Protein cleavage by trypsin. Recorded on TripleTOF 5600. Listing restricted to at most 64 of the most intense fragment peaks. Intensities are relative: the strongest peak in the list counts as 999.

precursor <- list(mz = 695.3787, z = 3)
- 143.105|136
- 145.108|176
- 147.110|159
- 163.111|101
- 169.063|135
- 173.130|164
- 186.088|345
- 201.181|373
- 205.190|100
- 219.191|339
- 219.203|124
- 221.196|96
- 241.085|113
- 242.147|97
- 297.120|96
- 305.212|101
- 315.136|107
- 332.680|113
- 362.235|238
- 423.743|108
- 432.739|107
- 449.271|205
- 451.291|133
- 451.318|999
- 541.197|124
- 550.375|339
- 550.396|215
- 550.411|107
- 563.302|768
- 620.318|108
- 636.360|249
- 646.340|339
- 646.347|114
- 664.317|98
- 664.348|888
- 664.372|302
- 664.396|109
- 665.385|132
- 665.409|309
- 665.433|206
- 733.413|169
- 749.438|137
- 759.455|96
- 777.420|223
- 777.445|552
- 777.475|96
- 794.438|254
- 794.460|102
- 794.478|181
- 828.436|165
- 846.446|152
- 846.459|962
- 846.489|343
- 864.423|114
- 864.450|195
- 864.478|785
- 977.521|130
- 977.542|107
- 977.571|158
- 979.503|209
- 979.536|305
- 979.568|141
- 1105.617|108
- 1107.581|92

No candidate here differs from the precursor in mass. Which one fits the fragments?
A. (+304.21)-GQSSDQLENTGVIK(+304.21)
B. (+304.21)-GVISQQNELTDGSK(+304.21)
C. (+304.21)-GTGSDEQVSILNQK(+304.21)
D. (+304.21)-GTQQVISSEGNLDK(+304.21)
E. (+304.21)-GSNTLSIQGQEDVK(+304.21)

E, sequence (+304.21)-GSNTLSIQGQEDVK(+304.21). Matched ions (b and y): 3 for A, 2 for B, 2 for C, 4 for D and 14 for E.

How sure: firm
Interpreted peaks:
m/z 186.088: int(QG)
m/z 305.212: tag ion
m/z 362.235: b_1
m/z 449.271: b_2
m/z 451.318: y_1
m/z 550.396: y_2
m/z 563.302: b_3
m/z 636.360: a_4
m/z 646.347: b_4-H2O
m/z 664.348: b_4
m/z 665.409: y_3
m/z 777.420: y_4-NH3
m/z 777.445: b_5
m/z 794.460: y_4
m/z 846.459: b_6-H2O
m/z 864.478: b_6
m/z 977.571: b_7
m/z 979.536: y_6
m/z 1105.617: b_8
m/z 1107.581: y_7